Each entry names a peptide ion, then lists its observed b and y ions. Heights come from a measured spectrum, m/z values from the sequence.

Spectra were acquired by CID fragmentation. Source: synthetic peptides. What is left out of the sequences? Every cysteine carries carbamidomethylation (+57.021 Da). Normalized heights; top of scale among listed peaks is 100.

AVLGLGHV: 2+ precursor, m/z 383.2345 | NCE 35
171.113 37 b2+
284.197 18 b3+
298.182 21 y6++
312.167 14 y3+
341.218 5 b4+
347.716 2 y7++
425.251 6 y4+
454.302 12 b5+
482.272 40 y5+
595.356 100 y6+
648.383 2 b7+

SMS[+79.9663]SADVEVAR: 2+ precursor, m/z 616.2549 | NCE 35
175.119 2 y1+
219.080 24 b2+
246.156 26 y2+
344.685 8 y6++
345.224 40 y3+
380.203 3 y7++
386.078 13 b3+
423.719 5 y8++
473.110 9 b4+
474.267 100 y4+
507.219 17 y9++
544.147 21 b5+
572.739 25 y10++
573.336 56 y5+
659.174 19 b6+
688.362 75 y6+
758.243 18 b7+
759.400 32 y7+
846.432 30 y8+
887.285 12 b8+
986.354 16 b9+
1013.430 74 y9+
1057.391 9 b10+

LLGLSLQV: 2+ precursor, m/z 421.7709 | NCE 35
227.175 27 b2+
246.145 10 y2+
597.397 14 b6+
616.366 100 y6+
725.456 3 b7+
729.451 12 y7+

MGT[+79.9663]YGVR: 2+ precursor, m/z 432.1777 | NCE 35
175.119 18 y1+
189.069 21 b2+
247.640 14 y4++
274.187 8 y2+
331.209 74 y3+
338.147 15 y5++
366.657 1 y6++
370.083 46 b3+
494.272 89 y4+
533.147 3 b4+
590.168 2 b5+
675.286 22 y5+
689.236 2 b6+
732.308 100 y6+

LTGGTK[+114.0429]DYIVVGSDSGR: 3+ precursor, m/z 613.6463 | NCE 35
215.139 3 b2+
217.603 2 y4++
232.140 1 y2+
261.119 4 y5++
319.172 6 y3+
329.182 2 b4+
339.164 6 y7++
388.698 9 y8++
394.201 1 b7++
430.230 5 b5+
434.199 11 y4+
445.241 3 y9++
475.733 5 b8++
521.231 31 y5+
526.772 6 y10++
532.275 21 b9++
578.253 100 y6+
581.809 49 b10++
584.286 10 y11++
631.343 57 b11++
659.854 16 b12++
672.367 5 b6+
677.321 38 y7+
703.370 19 b13++
705.355 5 y12++
755.878 4 y13++
760.883 11 b14++
776.390 12 y8+
784.389 3 y14++
787.394 3 b7+
804.399 8 b15++
812.900 16 y15++
832.910 2 b16++
863.424 8 y16++
950.458 5 b8+
1063.542 8 b9+
1162.610 6 b10+

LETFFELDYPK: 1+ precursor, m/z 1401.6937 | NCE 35
407.229 16 y3+
491.250 2 b4+
522.256 33 y4+
635.340 62 y5+
638.318 20 b5+
764.383 14 y6+
767.361 20 b6+
880.445 40 b7+
911.451 24 y7+
995.472 85 b8+
1058.519 19 y8+
1158.535 67 b9+
1159.567 100 y9+
1255.588 3 b10+
1288.610 6 y10+

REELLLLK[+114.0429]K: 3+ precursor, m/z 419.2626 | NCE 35
147.113 3 y1+
208.100 1 b3++
251.671 15 y3++
264.642 1 b4++
286.151 4 b2+
308.213 38 y4++
321.184 14 b5++
364.755 14 y5++
377.727 19 b6++
389.251 40 y2+
434.269 12 b7++
502.335 100 y3+
528.278 68 b4+
555.338 3 b8++
615.419 57 y4+
641.362 84 b5+
728.503 3 y5+
754.446 22 b6+
867.530 3 b7+

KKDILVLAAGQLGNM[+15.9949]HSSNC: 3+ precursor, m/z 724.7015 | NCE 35
257.197 2 b2+
293.091 6 y2+
372.224 2 b3+
380.123 2 y3+
405.776 2 b7++
433.150 2 y7++
441.295 9 b8++
461.661 6 y8++
467.155 3 y4+
476.813 8 b9++
485.308 3 b4+
505.324 3 b10++
518.203 13 y9++
569.353 44 b11++
582.232 7 y10++
598.392 9 b5+
604.214 12 y5+
610.743 8 y11++
625.895 63 b12++
646.261 16 y12++
654.406 25 b13++
681.780 13 y13++
697.461 32 b6+
711.427 16 b14++
738.322 11 y14++
751.250 6 y6+
784.945 13 b15++
787.856 5 y15++
810.545 16 b7+
844.398 3 y16++
853.475 17 b16++
865.293 16 y7+
881.582 15 b8+
896.991 15 b17++
900.940 2 y17++
922.314 80 y8+
940.507 33 b18++
952.619 13 b9+
958.454 2 y18++
997.528 100 b19++
1009.640 7 b10+
1022.501 7 y19++
1035.398 22 y9+
1137.699 9 b11+
1163.457 2 y10+
1220.478 9 y11+
1250.783 4 b12+
1291.515 3 y12+
1362.552 1 y13+

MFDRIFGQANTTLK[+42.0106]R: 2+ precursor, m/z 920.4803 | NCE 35
345.224 3 y2+
394.143 6 b3+
423.246 1 y7++
458.309 4 y3+
487.275 1 y8++
498.242 3 b8++
515.786 2 y9++
550.244 14 b4+
559.356 7 y4+
589.320 3 y10++
641.306 1 b11++
645.862 4 y11++
660.404 5 y5+
663.328 12 b5+
691.830 3 b12++
723.912 100 y12++
748.372 2 b13++
774.447 22 y6+
781.426 13 y13++
810.397 10 b6+
845.484 61 y7+
867.418 11 b7+
973.543 5 y8+
995.477 17 b8+
1030.564 23 y9+
1066.514 13 b9+
1177.632 38 y10+
1180.557 11 b10+
1281.604 5 b11+
1290.716 23 y11+
1382.652 3 b12+
1495.736 7 b13+
1665.842 14 b14+

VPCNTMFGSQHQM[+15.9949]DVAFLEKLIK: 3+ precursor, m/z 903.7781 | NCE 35
357.159 6 b3+
372.255 12 y6++
373.281 12 y3+
471.202 12 b4+
501.376 18 y4+
530.842 12 y9++
572.250 12 b5+
630.419 24 y5+
661.873 6 y11++
694.298 24 b12++
703.290 18 b6+
725.902 18 y12++
743.503 18 y6+
767.815 29 b13++
794.432 47 y13++
825.329 59 b14++
850.359 100 b7+
858.461 18 y14++
874.863 41 b15++
890.571 35 y7+
930.488 29 y16++
961.608 35 y8+
983.916 12 b17++
994.412 18 b9+
1004.022 100 y17++
1040.458 12 b18++
1060.677 35 y9+
1069.542 65 y18++
1104.979 24 b19++
1120.066 29 y19++
1122.471 12 b10+
1169.027 29 b20++
1175.703 18 y10+
1177.088 82 y20++
1225.569 18 b21++
1257.103 94 y21++
1259.530 29 b11+
1282.111 12 b22++
1305.629 18 y22++
1322.739 24 y11+
1450.797 6 y12+

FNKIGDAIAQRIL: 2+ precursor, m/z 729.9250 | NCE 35
245.186 2 y2+
262.119 5 b2+
357.237 2 y6++
373.695 8 b7++
390.214 11 b3+
401.287 7 y3+
430.237 2 b8++
503.298 39 b4+
529.346 14 y4+
560.319 6 b5+
599.369 65 y11++
600.383 46 y5+
607.836 34 b11++
656.391 11 y12++
664.378 48 b12++
675.346 40 b6+
713.467 23 y6+
746.383 5 b7+
784.504 66 y7+
859.467 15 b8+
899.531 14 y8+
930.504 6 b9+
956.552 100 y9+
1058.563 7 b10+
1069.636 49 y10+
1197.731 6 y11+
1214.664 11 b11+

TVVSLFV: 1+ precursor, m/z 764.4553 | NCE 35
265.155 6 y2+
300.192 3 b3+
387.224 3 b4+
465.271 8 y4+
500.308 40 b5+
564.339 16 y5+
647.376 100 b6+

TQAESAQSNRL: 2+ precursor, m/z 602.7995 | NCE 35
230.114 42 b2+
288.203 7 y2+
301.151 16 b3+
402.246 13 y3+
430.193 21 b4+
488.246 8 y9++
489.278 46 y4+
517.225 8 b5+
537.252 54 b10++
552.276 7 y10++
588.262 8 b6+
617.337 30 y5+
688.374 22 y6+
716.321 14 b7+
775.406 40 y7+
803.353 4 b8+
904.448 29 y8+
917.396 3 b9+
975.485 100 y9+